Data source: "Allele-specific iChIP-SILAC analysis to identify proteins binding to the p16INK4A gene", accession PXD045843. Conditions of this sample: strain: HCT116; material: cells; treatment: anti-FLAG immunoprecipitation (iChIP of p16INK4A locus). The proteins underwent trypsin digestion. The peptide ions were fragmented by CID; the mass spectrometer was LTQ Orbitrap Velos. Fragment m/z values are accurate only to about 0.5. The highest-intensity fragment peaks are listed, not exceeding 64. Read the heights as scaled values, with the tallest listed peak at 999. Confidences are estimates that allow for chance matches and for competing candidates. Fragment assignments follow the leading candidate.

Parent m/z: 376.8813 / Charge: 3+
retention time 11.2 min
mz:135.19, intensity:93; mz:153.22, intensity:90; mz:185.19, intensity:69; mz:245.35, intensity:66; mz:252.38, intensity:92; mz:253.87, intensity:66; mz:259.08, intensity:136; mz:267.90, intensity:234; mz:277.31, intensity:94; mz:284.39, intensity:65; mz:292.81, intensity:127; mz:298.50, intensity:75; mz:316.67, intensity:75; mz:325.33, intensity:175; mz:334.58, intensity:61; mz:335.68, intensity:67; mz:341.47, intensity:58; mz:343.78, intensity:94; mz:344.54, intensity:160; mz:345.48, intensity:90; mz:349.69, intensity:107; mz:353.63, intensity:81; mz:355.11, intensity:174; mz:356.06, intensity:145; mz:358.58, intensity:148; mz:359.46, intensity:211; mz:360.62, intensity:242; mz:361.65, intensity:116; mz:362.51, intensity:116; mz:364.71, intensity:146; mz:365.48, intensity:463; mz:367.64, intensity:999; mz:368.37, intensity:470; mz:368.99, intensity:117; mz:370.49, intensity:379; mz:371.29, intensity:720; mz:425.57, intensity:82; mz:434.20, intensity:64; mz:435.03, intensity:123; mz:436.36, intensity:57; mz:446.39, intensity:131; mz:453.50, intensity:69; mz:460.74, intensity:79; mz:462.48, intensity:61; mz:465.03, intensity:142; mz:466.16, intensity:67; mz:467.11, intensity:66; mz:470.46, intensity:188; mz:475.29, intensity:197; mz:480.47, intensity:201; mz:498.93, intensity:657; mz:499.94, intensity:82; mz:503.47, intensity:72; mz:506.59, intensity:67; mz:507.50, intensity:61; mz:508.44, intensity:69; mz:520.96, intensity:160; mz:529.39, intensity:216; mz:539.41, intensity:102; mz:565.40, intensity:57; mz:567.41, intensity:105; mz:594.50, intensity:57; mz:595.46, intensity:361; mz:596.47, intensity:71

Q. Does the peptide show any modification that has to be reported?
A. Yes. Mods: a heavy SILAC label on K2 and a heavy SILAC label on K10.

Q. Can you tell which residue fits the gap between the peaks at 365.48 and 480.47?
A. For a gap of 114.99, the match is aspartate (D), with residue mass 115.03.

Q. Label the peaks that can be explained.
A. 153.22 -> y1 +K(+6.02), 252.38 -> y2 +V, 365.48 -> y3 +L, 480.47 -> y4 +D, 595.46 -> y5 +D, 298.50 -> y5^2, 362.51 -> y6^2 +Q, 529.39 -> y9^2 +K(+6.02)EA, 267.90 -> b5^2, 325.33 -> b6^2 +D, 135.19 -> y1-H2O, 371.29 -> parent-H2O^3, 596.47 -> y5+i

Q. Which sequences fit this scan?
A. AK(+6.02)EAQDDLVK(+6.02)
ID confidence: very high, 99%

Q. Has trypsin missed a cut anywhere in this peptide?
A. It has none.

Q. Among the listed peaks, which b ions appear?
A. b5 and b6.

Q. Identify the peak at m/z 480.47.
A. The ion at m/z 480.47 is y4, corresponding to the last 4 residues (DLVK), charge 1+.